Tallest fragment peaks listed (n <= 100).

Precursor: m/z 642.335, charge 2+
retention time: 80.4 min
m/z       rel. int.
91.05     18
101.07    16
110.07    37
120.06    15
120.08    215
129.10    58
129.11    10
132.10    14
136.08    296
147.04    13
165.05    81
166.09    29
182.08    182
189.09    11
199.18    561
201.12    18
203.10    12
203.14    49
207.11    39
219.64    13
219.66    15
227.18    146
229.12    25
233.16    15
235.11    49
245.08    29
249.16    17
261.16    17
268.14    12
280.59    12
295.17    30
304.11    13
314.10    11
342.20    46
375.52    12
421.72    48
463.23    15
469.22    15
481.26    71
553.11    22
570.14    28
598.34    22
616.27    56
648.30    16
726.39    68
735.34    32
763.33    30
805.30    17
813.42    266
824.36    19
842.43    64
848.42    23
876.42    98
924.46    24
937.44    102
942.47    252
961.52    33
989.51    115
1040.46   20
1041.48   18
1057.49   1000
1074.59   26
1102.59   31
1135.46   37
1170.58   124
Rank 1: LLDESQRFLY (0.99)
Mods: none | Chemical formula: C59H90N14O18 | Calculated monoisotopic mass: 1282.6558 Da | Explained intensity: 76% | Bond coverage: 9 of 9 | Protein's organism: Homo sapiens | Neutral mass: 1282.655 Da | Residues the ladder does not order: none
Assignments: 1057.49 (y8), 199.18 (a2), 136.08 (Imm-Y), 813.42 (y6), 942.47 (y7), 120.08 (Imm-F), 182.08 (y1), 227.18 (b2), 1170.58 (y9), 989.51 (b8), 726.39 (y5), 842.43 (b7), 421.72 (b7^2+), 342.20 (b3), 1102.59 (b9), 295.17 (y2), 245.08 (internal DE), 1074.59 (a9), 229.12 (internal LD), 924.46 (y7-H2O), 598.34 (y4), 1040.46 (y8-NH3), 201.12 (internal LD-CO), 261.16 (internal FL), 101.07 (Imm-Q), 233.16 (internal FL-CO), 463.23 (y7-NH3^2+), 129.11 (Imm-R)

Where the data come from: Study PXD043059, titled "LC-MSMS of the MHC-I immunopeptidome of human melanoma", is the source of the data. The material is from Homo sapiens. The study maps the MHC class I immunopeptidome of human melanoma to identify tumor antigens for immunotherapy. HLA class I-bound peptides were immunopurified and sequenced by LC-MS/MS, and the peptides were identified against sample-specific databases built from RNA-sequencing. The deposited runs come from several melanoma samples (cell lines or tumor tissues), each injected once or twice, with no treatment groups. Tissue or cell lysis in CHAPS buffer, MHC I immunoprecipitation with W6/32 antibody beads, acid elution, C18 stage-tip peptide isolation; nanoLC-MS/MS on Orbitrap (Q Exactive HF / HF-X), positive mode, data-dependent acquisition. Recorded for this sample: extract: MHC class I immunoprecipitated peptides. No protease step here; the peptides were measured undigested.